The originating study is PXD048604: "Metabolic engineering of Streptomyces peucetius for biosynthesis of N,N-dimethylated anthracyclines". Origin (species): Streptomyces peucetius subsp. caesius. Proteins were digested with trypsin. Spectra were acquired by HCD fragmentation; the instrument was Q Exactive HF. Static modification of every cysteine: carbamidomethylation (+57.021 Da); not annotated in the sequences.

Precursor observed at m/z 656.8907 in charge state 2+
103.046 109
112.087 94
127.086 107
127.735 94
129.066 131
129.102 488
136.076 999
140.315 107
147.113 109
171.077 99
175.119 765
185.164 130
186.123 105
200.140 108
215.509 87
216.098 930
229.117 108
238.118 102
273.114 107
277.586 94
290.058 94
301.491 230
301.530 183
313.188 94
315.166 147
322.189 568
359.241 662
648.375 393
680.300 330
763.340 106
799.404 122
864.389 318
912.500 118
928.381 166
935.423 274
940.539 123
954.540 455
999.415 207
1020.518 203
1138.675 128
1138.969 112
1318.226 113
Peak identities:
- y1 +R, 175.119
- y3 +LA, 359.241
- b2 +KA, 200.140
- b9, 954.540
- y7-NH3, 799.404
- y8-NH3, 912.500
- prec-NH3 2+, 648.375
- imm(R-NH3), 112.087
Sequence: KALALGREDLAR
Estimated probability: 0.90
Next best: n/a
Modifications: none | Molecular formula: C56H101N19O17 | Precursor mass error: +3.5 ppm | Explained intensity: 27% | Cleavages seen: 3 of 11 | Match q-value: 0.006 | From protein: PspA/IM30 family protein (OGH68_09520, A0ABY6I4D9) | Protein's organism: Streptomyces peucetius | Precursor neutral mass: 1311.767 Da | Residues whose order the peaks leave open: K1-A2, L3-D9, L10-A11